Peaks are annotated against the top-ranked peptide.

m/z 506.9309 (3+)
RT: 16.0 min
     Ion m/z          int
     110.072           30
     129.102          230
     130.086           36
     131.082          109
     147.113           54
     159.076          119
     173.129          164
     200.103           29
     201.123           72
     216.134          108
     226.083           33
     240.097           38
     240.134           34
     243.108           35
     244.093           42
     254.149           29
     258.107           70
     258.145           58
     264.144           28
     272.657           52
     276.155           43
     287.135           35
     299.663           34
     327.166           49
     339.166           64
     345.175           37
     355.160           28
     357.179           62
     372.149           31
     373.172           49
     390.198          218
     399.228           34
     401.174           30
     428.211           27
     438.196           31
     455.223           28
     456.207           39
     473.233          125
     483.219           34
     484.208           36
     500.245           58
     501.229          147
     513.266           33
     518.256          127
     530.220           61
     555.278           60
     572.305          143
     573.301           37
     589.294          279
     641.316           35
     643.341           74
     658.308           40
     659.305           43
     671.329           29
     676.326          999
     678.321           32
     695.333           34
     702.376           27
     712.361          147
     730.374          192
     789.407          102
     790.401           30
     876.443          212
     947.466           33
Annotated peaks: 129.102 = y1-H2O+; 130.086 = y1-NH3+; 131.082 = internal AS-CO; 147.113 = y1+; 159.076 = internal AS; 173.129 = internal SI-CO; 200.103 = internal AQ; 201.123 = internal SI; 216.134 = b2+; 226.083 = internal NE-H2O; 240.097 = internal EQ-H2O; 243.108 = internal QN; 244.093 = internal NE; 258.107 = internal EQ; 258.145 = y2-H2O+; 276.155 = y2+; 287.135 = internal SAQ; 327.166 = b3-H2O+; 345.175 = b3+; 357.179 = b7-NH3++; 372.149 = internal QNE; 373.172 = y3-NH3+; 390.198 = y3+; 401.174 = internal SAQN; 428.211 = internal EQVA; 455.223 = b4-H2O+; 456.207 = b4-NH3+; 473.233 = b4+; 500.245 = y4-H2O+; 501.229 = y4-NH3+; 518.256 = y4+; 555.278 = b5-NH3+; 572.305 = b5+; 589.294 = y5+; 643.341 = b6+; 658.308 = y6-H2O+; 659.305 = y6-NH3+; 676.326 = y6+; 678.321 = b13-NH3++; 702.376 = a7+; 712.361 = b7-H2O+; 730.374 = b7+; 789.407 = y7+; 876.443 = y8+
ID: SKEQVASISAQNEK (confidence 0.99)
Mods: none
Chemical formula: C62H107N19O25
Share of listed intensity explained: 87%
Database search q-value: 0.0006
Protein match: Chaperonin GroEL (groL, E6MF26)
Neutral mass: 1517.771 Da
Residues whose order the peaks leave open: S1-K2

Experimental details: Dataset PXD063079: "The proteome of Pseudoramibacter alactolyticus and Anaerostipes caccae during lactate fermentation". Organisms in this study: Anaerostipes caccae and Pseudoramibacter alactolyticus. Sample conditions: material: cells; time: mid-exponential phase. The protease used was trypsin. Instrument used: Q Exactive. Fragmentation used: HCD.